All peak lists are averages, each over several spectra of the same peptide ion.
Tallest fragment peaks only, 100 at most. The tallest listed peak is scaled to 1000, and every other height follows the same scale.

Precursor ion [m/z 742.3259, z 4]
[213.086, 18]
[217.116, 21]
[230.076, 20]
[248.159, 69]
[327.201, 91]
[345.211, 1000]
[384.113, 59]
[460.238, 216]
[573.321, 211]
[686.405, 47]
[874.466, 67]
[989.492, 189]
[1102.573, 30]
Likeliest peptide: GGDGNYGYNAATEEYGNMIDMGILDPTK 90%
Mods: none
Calculated monoisotopic mass: 2965.2746 Da
Matched intensity: 99%
Taxon: Escherichia coli
Residues the ladder does not order: G1-D3, G4-M18, M21-G22, T27-K28
What each peak is: 213.086 -> DP internal | 230.076 -> b3 | 248.159 -> y2 | 327.201 -> y3-H2O | 345.211 -> y3 | 384.113 -> b5-NH3 | 460.238 -> y4 | 573.321 -> y5 | 686.405 -> y6 | 874.466 -> y8 | 989.492 -> y9 | 1102.573 -> y10

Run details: The biological source of the sample is Escherichia coli. Fragmentation method: HCD.